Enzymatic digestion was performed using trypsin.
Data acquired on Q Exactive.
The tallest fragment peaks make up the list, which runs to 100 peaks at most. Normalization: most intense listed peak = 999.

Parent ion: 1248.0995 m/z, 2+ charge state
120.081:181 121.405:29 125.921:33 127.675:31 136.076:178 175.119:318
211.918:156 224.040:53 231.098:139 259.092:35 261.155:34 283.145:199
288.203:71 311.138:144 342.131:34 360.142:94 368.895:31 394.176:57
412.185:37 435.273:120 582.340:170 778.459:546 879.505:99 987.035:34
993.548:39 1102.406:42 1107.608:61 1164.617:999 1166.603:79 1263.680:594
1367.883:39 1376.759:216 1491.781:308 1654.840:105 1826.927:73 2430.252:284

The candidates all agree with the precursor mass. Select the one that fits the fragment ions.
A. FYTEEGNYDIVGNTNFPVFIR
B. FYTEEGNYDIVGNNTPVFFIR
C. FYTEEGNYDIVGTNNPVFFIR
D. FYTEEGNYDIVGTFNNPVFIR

Answer: B
The b and y ion matches total 13 for A, 15 for B, 13 for C and 11 for D.

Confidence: confident, 99%
Explained peaks: 120.081 -> immonium F, 136.076 -> immonium Y, 175.119 -> y1, 231.098 -> TE internal, 259.092 -> EE internal, 283.145 -> a2, 288.203 -> y2, 311.138 -> b2, 394.176 -> b3-H2O, 412.185 -> b3, 435.273 -> y3, 582.340 -> y4, 778.459 -> y6, 879.505 -> y7, 993.548 -> y8, 1102.406 -> b9-NH3, 1107.608 -> y9, 1164.617 -> y10, 1263.680 -> y11, 1376.759 -> y12, 1491.781 -> y13, 1654.840 -> y14